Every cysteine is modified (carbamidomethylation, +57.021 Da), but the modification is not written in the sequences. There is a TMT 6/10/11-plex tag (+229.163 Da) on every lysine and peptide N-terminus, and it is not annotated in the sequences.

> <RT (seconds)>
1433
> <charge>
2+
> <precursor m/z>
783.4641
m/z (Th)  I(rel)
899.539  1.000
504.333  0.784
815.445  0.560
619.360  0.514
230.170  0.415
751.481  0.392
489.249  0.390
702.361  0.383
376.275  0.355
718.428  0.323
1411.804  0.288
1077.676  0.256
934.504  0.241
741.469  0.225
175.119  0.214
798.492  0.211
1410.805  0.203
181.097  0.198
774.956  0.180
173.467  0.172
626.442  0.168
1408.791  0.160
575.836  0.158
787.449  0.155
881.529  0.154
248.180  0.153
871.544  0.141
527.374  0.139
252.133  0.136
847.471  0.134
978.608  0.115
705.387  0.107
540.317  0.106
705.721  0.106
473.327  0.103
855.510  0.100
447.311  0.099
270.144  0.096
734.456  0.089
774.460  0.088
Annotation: 175.12 y1+, 230.17 whole tag, 489.25 b3+, 702.36 b5+, 734.46 y7-NH3+, 751.48 y7+, 774.46 precursor-H2O++, 774.96 precursor-NH3++, 787.45 a6+, 815.45 b6+, 978.61 y9+, 1077.68 y10+
ID: GSDVNLPPVVLAR [fairly confident, 85%]
Modifications: only the fixed ones
Formula: C67[13C]4H121N18[15N]O20
Theoretical neutral mass: 1564.9140 Da
Matched intensity: 33%
Backbone bonds with an ion: 5 of 12
From protein: Glutamate carboxypeptidase-like protein (CTHT_0040340, G0S9Y6)
Location: 155-167
Order not fixed by the main ion series: G1-D3, P7-A12

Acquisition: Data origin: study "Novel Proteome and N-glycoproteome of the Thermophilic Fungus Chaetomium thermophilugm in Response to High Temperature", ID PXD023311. Species of origin: Thermochaetoides thermophila. Conditions of this sample: strain: CGMCC 3.17990; material: mycelium; medium: CCM medium; time: 3 days growth; temperature: 30, 50 and 55 °C mixed in one TMT set; fraction: 12. The digest was prepared with trypsin. Instrument used: Q Exactive Plus. Fragmentation used: HCD.